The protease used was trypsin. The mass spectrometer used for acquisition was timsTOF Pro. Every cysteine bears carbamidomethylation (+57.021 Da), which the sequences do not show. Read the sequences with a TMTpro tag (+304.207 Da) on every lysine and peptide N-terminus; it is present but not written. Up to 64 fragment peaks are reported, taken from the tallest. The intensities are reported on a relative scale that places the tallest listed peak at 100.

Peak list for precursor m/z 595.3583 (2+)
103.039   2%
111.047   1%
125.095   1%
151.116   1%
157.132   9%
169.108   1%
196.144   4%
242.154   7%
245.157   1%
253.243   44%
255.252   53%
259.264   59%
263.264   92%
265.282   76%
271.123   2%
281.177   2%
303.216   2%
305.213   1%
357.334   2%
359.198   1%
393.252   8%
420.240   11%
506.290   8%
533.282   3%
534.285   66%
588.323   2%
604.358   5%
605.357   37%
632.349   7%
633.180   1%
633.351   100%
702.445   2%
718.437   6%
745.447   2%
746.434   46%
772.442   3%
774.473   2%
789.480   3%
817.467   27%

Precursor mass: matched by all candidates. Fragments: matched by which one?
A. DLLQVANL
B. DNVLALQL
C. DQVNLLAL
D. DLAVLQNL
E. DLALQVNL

B - DNVLALQL. Matching b and y ions: 2 for A, 5 for B, 1 for C, 2 for D and 2 for E.

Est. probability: 0.90
Identified fragments: b1 (420.24), b2 (534.29), b3 (633.35), b4 (746.43), b5 (817.47), a2 (506.29), a3 (605.36), a4 (718.44), a5 (789.48), cleaved tag (305.21)